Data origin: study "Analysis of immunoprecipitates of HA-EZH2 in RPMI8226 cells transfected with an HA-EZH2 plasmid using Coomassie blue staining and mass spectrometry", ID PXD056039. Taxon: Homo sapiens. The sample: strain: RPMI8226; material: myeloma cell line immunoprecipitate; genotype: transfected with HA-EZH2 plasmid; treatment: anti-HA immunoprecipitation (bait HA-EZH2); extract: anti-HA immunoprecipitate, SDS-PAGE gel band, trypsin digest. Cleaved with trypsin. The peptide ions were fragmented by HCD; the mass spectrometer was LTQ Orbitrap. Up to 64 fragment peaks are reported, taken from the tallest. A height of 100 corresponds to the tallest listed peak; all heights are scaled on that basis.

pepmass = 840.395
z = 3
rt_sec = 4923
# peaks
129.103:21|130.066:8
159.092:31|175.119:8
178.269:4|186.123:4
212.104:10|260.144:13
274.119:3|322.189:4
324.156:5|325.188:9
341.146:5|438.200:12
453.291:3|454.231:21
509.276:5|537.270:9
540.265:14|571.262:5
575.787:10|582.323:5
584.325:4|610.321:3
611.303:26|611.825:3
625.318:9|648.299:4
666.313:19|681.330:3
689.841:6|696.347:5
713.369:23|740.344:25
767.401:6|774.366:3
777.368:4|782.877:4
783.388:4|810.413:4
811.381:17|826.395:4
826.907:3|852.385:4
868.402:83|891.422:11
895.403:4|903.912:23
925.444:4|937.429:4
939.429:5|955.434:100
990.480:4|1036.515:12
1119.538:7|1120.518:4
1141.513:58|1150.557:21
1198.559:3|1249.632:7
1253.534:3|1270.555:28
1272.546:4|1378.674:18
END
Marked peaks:
175.119 → y1
322.189 → y2
540.265 → y4
611.303 → y5
740.344 → y6
811.381 → y7
868.402 → y8
955.434 → y9
1141.513 → y10
571.262 → y10^2
1270.555 → y11
903.912 → y16^2
260.144 → b2
584.325 → b5
713.369 → b6
810.413 → b7
1036.515 → b9
1150.557 → b10
575.787 → b10^2
1249.632 → b11
625.318 → b11^2
1378.674 → b12
689.841 → b12^2
782.877 → b13^2
826.395 → b14^2
937.429 → y9-18
1253.534 → y11-17
895.403 → y16-17^2
696.347 → b6-17
681.330 → b12-17^2
774.366 → b13-17^2
212.104 → int(PN)
274.119 → int(WS)
324.156 → int(EPP)
325.188 → int(PNI)
341.146 → int(PEN)
438.200 → int(PPEN)
454.231 → int(PNIE)
537.270 → int(PPENV)
666.313 → int(PPENVE)
159.092 → immonium W
Call: MKPNIEPPENVEWSGAEASMFR, probability 0.99
Chemical formula: C110H167N29O35S2; Matched intensity: 84%; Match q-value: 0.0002; Protein match: Histone-lysine N-methyltransferase EZH2 (EZH2, Q15910); Neutral mass: 2518.163 Da; Stretches of unproven order: M1-K2, P3-I5, P8-E9, S19-M20